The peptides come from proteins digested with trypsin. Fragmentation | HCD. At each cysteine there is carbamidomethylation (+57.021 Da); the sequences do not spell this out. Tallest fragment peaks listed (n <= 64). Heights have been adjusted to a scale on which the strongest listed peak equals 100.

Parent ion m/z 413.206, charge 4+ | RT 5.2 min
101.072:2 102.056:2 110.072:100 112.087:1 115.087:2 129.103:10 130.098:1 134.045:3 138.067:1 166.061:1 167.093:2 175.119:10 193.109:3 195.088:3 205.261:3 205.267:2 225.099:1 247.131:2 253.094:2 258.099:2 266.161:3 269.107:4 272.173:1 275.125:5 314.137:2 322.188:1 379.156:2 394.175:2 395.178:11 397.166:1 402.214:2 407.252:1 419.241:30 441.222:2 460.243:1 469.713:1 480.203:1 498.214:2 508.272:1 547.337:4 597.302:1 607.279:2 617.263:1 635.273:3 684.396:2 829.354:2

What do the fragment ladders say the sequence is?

Neutral precursor mass: 1648.795 Da, from m/z 413.206 at charge 4+.

We read the y series from the C-terminus, starting from water plus a proton (19.018):
y1 175.119: +156.101 = R
y2 322.188: +147.069 = F
y3 419.241: +97.053 = P
y4 547.337: +128.096 = K
y5 684.396: +137.059 = H
End of the y ladder to MH+: 965.41 = residues not identified by this step

b ladder (N-terminus first), start = proton (1.007):
b2 269.107: +268.100 = maybe H + M; order not shown
b3 397.166: +128.059 = Q
b4 498.214: +101.048 = T
b5 635.273: +137.059 = H
b7 829.354: +194.081 = maybe G + H; order not shown

Given the precursor mass, the b ion at 829.354 and the y ion at 684.396 break bonds that are 137.06 apart: H

That gives (268.100 Da)QTH(194.081 Da)HHKPFR; these steps do not settle the rest.

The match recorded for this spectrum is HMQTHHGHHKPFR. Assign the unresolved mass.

268.100: HM, 268.099 by calculation
194.081: HG, 194.080 by calculation
Total: 1648.791 Da calculated, 1648.795 Da from the precursor.

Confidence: 0.99
Labelled peaks:
Q immonium 101.07
H immonium 110.07
R-17 immonium 112.09
int HG-28 167.09
y1 175.12
int HG 195.09
int HH-28 247.13
int HK 266.16
b2 269.11
int HH 275.13
y2 322.19
b3-18 379.16
b3 397.17
y3-17 402.21
y3 419.24
int GHHK 460.24
b4-18 480.20
b4 498.21
y8^2 508.27
y4 547.34
b10-18^2 607.28
b5-18 617.26
b5 635.27
y5 684.40
b7 829.35